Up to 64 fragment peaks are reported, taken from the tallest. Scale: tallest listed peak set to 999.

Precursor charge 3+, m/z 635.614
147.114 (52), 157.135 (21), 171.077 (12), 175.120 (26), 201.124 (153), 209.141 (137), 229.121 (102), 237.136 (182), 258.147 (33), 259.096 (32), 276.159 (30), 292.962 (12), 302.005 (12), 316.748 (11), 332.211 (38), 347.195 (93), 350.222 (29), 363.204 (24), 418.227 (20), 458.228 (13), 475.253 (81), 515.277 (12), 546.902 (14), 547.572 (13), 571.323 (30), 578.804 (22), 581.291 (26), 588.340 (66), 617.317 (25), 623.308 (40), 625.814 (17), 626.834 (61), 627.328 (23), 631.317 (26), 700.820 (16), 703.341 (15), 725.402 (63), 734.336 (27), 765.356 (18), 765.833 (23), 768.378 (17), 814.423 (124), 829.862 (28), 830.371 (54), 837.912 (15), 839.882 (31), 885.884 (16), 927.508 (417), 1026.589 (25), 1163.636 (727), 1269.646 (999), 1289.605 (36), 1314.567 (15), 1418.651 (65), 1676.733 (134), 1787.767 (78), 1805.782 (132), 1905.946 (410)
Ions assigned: 147.114 [y1], 276.159 [y2], 347.195 [y3], 475.253 [y4], 588.340 [y5], 725.402 [y6], 363.204 [y6(2+)], 1289.605 [y10], 1418.651 [y11], 1676.733 [y13], 1805.782 [y14], 229.121 [b2], 258.147 [y2-18], 458.228 [y4-17], 418.227 [y7-18(2+)], 700.820 [y11-18(2+)], 765.833 [y12-17(2+)], 829.862 [y13-18(2+)], 1787.767 [y14-18], 201.124 [a2], 830.371 [y13-18(2+) M+1]
Possible sequences:
- VEEEEERC(+47.98)QHLQAEK, probability 85%
Modifications: trioxidation on C8
Molecular formula: C75H121N23O33S
Monoisotopic mass: 1903.8218 Da
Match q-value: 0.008
From protein: Myosin-9 (MYH9, P35579)
Location: 924-938

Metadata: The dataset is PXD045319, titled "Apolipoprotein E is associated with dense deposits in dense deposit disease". Source organism: Homo sapiens. The sample: material: laser-microdissected glomeruli (FFPE kidney biopsy); clinical group: C3 glomerulonephritis. The digest was prepared with trypsin.